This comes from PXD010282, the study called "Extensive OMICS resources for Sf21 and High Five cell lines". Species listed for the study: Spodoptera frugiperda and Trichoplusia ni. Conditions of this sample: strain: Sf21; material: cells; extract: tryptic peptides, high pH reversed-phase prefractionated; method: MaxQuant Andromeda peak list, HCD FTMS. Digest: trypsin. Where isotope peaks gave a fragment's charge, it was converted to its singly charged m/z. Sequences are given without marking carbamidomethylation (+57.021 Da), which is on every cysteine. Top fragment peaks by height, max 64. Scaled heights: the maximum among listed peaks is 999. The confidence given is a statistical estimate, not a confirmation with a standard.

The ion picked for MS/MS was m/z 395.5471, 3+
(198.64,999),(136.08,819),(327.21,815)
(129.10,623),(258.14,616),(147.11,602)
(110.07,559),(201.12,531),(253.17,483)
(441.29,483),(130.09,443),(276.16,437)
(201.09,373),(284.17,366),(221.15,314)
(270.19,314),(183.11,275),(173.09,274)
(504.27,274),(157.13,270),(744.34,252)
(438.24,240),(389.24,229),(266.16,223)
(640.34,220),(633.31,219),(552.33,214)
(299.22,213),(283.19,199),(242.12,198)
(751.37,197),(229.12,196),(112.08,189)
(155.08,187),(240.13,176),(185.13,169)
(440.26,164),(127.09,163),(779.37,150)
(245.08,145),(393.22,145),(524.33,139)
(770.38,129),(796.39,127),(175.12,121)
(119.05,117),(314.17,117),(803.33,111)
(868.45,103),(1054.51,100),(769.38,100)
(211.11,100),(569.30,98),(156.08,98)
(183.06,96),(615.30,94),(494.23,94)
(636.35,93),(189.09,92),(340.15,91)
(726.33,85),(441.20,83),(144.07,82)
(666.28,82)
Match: LRGPQEDIEK (confidence 99%)
PTMs: none; Chemical formula: C50H85N15O18; Calculated monoisotopic mass: 1183.6197 Da; Precursor error: -0.2 ppm; Bond coverage: 7 of 9; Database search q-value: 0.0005; Observed mass: 1183.619 Da; Order not shown by the fragments: L1-R2, P4-Q5
Fragment annotation: 127.09 (b2-NH3++), 129.10 (y1-H2O), 130.09 (y1-NH3), 147.11 (y1), 253.17 (b2-NH3), 258.14 (y2-H2O), 270.19 (b2), 276.16 (y2), 299.22 (a3), 327.21 (b3), 389.24 (y3), 504.27 (y4), 524.33 (a5), 552.33 (b5), 615.30 (y5-H2O), 633.31 (y5), 744.34 (y6-NH3), 779.37 (b7-NH3), 796.39 (b7), 1054.51 (y9-NH3)